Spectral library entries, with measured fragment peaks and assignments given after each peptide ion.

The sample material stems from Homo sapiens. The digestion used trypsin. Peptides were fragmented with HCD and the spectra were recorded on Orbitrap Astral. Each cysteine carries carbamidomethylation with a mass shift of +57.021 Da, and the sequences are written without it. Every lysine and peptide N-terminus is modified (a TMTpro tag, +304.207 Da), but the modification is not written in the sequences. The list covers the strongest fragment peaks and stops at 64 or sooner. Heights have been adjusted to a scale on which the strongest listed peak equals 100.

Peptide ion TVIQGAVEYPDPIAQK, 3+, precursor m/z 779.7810
mz 110.07 abund 39.4, mz 120.08 abund 32.5, mz 136.08 abund 67.8 Y immonium, mz 159.09 abund 26.1,
mz 183.15 abund 50.6, mz 213.09 abund 50.5, mz 228.13 abund 26.5 int GAV, mz 233.18 abund 19.8,
mz 234.18 abund 23.6, mz 279.13 abund 19.9, mz 305.21 abund 44.1 cleaved tag, mz 310.14 abund 27.0 int PDP,
mz 323.23 abund 60.9, mz 369.20 abund 21.4, mz 373.71 abund 19.9, mz 373.74 abund 41.6 y4-NH3^2,
mz 388.29 abund 31.6, mz 402.25 abund 38.2, mz 406.26 abund 21.1 b1, mz 423.22 abund 22.7 int PDPI,
mz 437.77 abund 28.6, mz 451.32 abund 100.0 y1, mz 489.34 abund 24.3, mz 505.33 abund 28.7 b2,
mz 536.82 abund 28.3 y7^2, mz 579.38 abund 26.2 y2, mz 584.32 abund 25.5, mz 593.07 abund 22.1,
mz 610.36 abund 22.4, mz 616.35 abund 22.2, mz 618.42 abund 39.0 b3, mz 619.38 abund 36.0,
mz 650.42 abund 75.0 y3, mz 675.01 abund 19.4, mz 758.45 abund 33.5, mz 771.72 abund 31.9,
mz 778.03 abund 87.7, mz 785.82 abund 22.3, mz 799.43 abund 25.4, mz 802.46 abund 20.5,
mz 803.49 abund 37.0 b5, mz 820.47 abund 37.1, mz 827.94 abund 19.8, mz 837.63 abund 33.6,
mz 840.61 abund 49.3, mz 860.55 abund 34.2 y5, mz 874.53 abund 41.7 b6, mz 896.46 abund 31.0,
mz 950.51 abund 48.9, mz 978.96 abund 19.6, mz 979.04 abund 23.9, mz 1026.84 abund 19.6,
mz 1043.57 abund 31.0, mz 1053.20 abund 32.5, mz 1059.58 abund 19.4, mz 1072.63 abund 32.0 y7,
mz 1105.52 abund 20.7, mz 1218.27 abund 26.1, mz 1232.30 abund 31.2, mz 1304.32 abund 20.7,
mz 1308.62 abund 21.9, mz 1350.80 abund 86.8, mz 1470.24 abund 22.8, mz 1568.77 abund 27.4
Confidence: firm, 99%

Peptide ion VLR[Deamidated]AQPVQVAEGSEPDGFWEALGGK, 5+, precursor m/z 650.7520
mz 120.08 abund 100.0 F immonium, mz 158.09 abund 6.3, mz 159.09 abund 24.8 W immonium, mz 169.13 abund 10.5,
mz 199.07 abund 9.4, mz 200.10 abund 9.2 int AQ, mz 219.15 abund 11.3, mz 230.17 abund 8.4,
mz 231.06 abund 6.3, mz 247.14 abund 5.6, mz 270.11 abund 6.7 int PDG, mz 325.19 abund 27.1 int QPV,
mz 329.21 abund 8.2 b3-NH3^2, mz 337.73 abund 10.8 b3^2, mz 364.73 abund 5.3 b4-NH3^2, mz 389.19 abund 6.1,
mz 404.28 abund 16.8 b1, mz 417.18 abund 6.7 int PDGF, mz 418.71 abund 19.5, mz 451.32 abund 51.1 y1,
mz 475.32 abund 11.2, mz 478.25 abund 8.5, mz 492.24 abund 32.8, mz 508.34 abund 18.5 y2,
mz 517.37 abund 13.6 b2, mz 521.34 abund 5.7, mz 526.29 abund 6.2, mz 527.76 abund 24.4,
mz 534.40 abund 6.8, mz 562.35 abund 6.9, mz 563.28 abund 5.9, mz 565.36 abund 84.5 y3,
mz 580.36 abund 62.0, mz 606.36 abund 11.5, mz 615.92 abund 10.0, mz 627.39 abund 5.6,
mz 631.44 abund 5.4, mz 640.39 abund 6.2 b9-NH3^2, mz 646.90 abund 5.8, mz 648.90 abund 12.5 b9^2,
mz 657.42 abund 13.1 b3-NH3, mz 670.99 abund 5.8, mz 678.45 abund 9.1 y4, mz 679.43 abund 31.5,
mz 728.46 abund 9.9 b4-NH3, mz 732.29 abund 7.3 int PDGFWE, mz 745.49 abund 13.5 b4, mz 749.48 abund 7.8 y5,
mz 803.34 abund 8.7, mz 826.49 abund 10.3, mz 836.41 abund 66.7, mz 856.52 abund 8.2 b5-NH3,
mz 871.00 abund 7.1, mz 872.69 abund 6.9, mz 873.55 abund 25.8 b5, mz 878.52 abund 5.7 y6,
mz 983.48 abund 7.7, mz 989.42 abund 5.5, mz 1027.16 abund 5.7, mz 1042.91 abund 5.6,
mz 1054.51 abund 5.1, mz 1094.89 abund 5.2, mz 1125.55 abund 15.8, mz 1152.87 abund 5.2
Confidence: good, 90%